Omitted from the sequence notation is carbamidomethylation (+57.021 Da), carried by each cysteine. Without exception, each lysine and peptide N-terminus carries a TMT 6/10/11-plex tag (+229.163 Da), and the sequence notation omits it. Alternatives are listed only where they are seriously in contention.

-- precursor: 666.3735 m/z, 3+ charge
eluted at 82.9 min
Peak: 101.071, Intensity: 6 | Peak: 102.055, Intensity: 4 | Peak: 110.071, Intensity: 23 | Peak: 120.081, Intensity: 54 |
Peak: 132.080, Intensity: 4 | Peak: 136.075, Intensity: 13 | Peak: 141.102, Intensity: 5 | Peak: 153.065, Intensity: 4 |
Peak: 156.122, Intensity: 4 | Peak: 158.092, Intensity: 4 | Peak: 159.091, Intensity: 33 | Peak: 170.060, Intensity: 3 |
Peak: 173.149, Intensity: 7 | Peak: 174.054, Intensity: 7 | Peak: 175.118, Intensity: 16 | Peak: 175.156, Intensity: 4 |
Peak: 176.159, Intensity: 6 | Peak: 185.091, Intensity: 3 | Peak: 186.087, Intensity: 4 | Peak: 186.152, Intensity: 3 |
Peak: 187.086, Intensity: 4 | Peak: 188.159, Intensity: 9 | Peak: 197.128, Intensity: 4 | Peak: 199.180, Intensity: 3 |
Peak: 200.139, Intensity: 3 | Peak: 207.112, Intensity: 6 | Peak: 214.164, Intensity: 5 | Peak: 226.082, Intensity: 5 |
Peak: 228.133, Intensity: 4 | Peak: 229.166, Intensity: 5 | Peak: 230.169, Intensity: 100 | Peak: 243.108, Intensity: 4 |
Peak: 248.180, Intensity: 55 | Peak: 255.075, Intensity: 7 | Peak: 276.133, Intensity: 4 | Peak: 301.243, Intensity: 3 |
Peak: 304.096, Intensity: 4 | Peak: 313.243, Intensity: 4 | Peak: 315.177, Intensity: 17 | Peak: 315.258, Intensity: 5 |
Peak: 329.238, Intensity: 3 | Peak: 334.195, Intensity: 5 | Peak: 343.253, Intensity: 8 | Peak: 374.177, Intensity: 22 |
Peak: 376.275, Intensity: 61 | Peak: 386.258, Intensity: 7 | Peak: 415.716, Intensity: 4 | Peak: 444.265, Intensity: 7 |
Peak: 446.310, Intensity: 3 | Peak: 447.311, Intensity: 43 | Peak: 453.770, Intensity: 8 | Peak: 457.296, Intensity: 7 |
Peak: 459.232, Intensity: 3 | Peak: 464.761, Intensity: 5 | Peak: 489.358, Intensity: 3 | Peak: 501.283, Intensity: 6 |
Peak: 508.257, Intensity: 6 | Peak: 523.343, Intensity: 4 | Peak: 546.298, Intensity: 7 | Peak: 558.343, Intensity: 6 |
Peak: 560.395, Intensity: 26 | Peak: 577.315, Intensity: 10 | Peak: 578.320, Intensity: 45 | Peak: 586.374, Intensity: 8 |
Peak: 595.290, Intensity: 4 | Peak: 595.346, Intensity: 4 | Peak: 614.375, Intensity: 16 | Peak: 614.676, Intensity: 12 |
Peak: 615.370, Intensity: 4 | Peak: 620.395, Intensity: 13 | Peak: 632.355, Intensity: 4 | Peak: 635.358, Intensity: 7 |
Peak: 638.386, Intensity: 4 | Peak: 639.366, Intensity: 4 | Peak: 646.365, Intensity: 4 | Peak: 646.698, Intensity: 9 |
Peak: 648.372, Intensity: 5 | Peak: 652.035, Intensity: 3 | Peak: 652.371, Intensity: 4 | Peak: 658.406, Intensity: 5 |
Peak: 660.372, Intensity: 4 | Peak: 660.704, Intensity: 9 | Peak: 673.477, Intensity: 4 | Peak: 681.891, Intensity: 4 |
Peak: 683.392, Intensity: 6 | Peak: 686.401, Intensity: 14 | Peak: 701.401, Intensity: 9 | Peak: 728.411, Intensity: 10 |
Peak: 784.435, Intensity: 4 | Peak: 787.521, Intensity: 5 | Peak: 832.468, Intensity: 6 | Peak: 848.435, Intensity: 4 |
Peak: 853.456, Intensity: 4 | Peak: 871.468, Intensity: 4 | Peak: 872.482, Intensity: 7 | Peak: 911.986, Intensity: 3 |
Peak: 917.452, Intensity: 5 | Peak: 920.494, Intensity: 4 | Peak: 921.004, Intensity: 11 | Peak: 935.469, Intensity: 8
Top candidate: VDGISM[Oxidation]SFQNLLAK - confident
Modifications: oxidation on M6
Elemental formula: C83[13C]8H151N19[15N]2O26S
Monoisotopic mass: 1996.1069 Da
Mass error: -4.1 ppm
Cleavages seen: 12 of 13
Protein match: AP-3 complex subunit delta-1 (Ap3d1, O54774)
Residues: 1120-1133
Taxon: Mus musculus
Residues the ladder does not order: F8-Q9
Peak identities:
- imm. Q, 101.071
- imm. F, 120.081
- tag ion, 230.169
- a1, 301.243
- b1, 329.238
- y1, 376.275
- b2, 444.265
- y2, 447.311
- b3, 501.283
- y3, 560.395
- a4, 586.374
- b4, 614.375
- parent-H2O+++, 660.372
- parent-NH3+++, 660.704
- y4, 673.477
- b5-H2O, 683.392
- b5, 701.401
- b6-CH4SO, 784.435
- y5, 787.521
- b6, 848.435
- b7-CH4SO, 871.468
- b7-H2O, 917.452
- b7, 935.469

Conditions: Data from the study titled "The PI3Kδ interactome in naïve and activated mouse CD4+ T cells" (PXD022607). Sample species: Mus musculus. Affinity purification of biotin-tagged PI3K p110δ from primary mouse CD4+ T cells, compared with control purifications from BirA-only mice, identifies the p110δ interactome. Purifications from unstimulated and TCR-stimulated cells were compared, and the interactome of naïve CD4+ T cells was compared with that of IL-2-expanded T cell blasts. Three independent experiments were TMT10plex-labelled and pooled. Conditions of this sample: material: CD4+ T cell blasts; extract: streptavidin affinity purification; mixed: p110δ-AviTag vs control pull-down, unstimulated vs TCR-stimulated. The digest was prepared with trypsin. Tandem mass spectra were obtained on Q Exactive Plus by means of HCD fragmentation.